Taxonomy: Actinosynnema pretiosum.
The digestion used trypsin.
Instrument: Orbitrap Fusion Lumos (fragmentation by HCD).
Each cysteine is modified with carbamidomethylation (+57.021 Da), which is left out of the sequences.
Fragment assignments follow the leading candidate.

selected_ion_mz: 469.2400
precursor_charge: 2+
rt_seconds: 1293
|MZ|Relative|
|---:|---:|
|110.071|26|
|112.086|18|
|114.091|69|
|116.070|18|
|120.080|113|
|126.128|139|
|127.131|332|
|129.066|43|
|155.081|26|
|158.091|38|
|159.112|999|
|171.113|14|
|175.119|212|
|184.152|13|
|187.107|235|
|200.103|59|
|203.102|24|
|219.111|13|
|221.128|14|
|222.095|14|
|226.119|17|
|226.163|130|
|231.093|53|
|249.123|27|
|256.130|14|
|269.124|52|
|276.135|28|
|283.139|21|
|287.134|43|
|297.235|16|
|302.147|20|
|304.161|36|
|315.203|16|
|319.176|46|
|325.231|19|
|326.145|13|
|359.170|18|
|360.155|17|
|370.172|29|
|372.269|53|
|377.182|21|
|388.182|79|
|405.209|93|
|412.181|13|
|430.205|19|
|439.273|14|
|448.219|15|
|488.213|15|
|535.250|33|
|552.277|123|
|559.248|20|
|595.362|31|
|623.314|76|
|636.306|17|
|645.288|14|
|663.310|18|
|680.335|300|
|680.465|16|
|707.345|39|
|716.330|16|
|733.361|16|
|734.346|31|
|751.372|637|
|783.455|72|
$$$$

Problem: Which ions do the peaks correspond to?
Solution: 112.086 immonium R-NH3; 120.080 immonium F; 129.066 internal-AG; 158.091 y(1)-NH3; 159.112 a(2); 171.113 internal-VA; 175.119 y(1); 187.107 b(2); 200.103 internal-AGA; 219.111 internal-AF; 221.128 internal-FT-CO; 249.123 internal-FT; 276.135 internal-GAF; 287.134 y(2)-NH3; 304.161 y(2); 377.182 internal-GAFT; 388.182 y(3)-NH3; 405.209 y(3); 535.250 y(4)-NH3; 552.277 y(4); 623.314 y(5); 663.310 y(6)-NH3; 680.335 y(6); 733.361 y(7)-H2O; 734.346 y(7)-NH3; 751.372 y(7)

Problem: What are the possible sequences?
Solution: SVAGAFTER
Confidence in the match: almost certain, 99%